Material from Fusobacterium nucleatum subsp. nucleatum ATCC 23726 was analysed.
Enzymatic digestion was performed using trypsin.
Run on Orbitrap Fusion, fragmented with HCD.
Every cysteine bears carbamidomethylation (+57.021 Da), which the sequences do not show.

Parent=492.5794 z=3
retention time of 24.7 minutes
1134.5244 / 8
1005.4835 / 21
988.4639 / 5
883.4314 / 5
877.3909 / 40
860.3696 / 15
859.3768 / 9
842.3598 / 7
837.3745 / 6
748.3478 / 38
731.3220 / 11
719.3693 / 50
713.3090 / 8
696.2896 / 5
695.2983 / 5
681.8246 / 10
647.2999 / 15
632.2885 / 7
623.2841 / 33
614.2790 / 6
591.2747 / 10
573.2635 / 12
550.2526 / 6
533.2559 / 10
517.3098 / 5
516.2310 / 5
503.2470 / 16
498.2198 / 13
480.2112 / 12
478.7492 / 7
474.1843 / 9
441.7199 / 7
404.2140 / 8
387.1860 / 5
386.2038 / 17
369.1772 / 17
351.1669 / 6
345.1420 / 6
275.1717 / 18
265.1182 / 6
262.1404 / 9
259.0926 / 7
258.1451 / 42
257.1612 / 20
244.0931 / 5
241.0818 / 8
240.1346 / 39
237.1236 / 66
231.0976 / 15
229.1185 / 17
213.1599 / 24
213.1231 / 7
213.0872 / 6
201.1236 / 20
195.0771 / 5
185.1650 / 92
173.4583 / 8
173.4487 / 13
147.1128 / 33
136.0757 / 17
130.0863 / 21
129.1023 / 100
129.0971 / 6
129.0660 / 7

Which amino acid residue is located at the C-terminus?
Lysine (K)

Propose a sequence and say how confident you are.
IVEEKETNEEQK 0.99

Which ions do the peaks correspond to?
- y(1)-H2O, 129.1023
- y(1)-NH3, 130.0863
- y(1), 147.1128
- a(2), 185.1650
- VE-CO internal, 201.1236
- ET-H2O internal, 213.0872
- b(2), 213.1599
- VE internal, 229.1185
- ET internal, 231.0976
- EE-H2O internal, 241.0818
- NE internal, 244.0931
- y(2)-H2O, 257.1612
- y(2)-NH3, 258.1451
- EE internal, 259.0926
- y(2), 275.1717
- ETN internal, 345.1420
- y(3)-H2O, 386.2038
- y(3)-NH3, 387.1860
- y(3), 404.2140
- ETNE internal, 474.1843
- y(8)++, 503.2470
- y(4)-NH3, 516.2310
- y(4), 533.2559
- y(10)-H2O++, 623.2841
- y(10)++, 632.2885
- y(5), 647.2999
- y(11)++, 681.8246
- y(6)-NH3, 731.3220
- y(6), 748.3478
- y(7)-H2O, 859.3768
- y(7)-NH3, 860.3696
- y(7), 877.3909
- y(8)-NH3, 988.4639
- y(8), 1005.4835
- y(9), 1134.5244

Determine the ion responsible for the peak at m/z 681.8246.
The peak at m/z 681.8246 is y(11)++: the last 11 residues (VEEKETNEEQK), charge 2+.

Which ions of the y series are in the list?
y1, y2, y3, y4, y5, y6, y7, y8, y9, y10 and y11.

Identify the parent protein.
Bifunctional protein GlmU (glmU, D5RDF8), residues 149 to 160.

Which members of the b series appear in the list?
b2.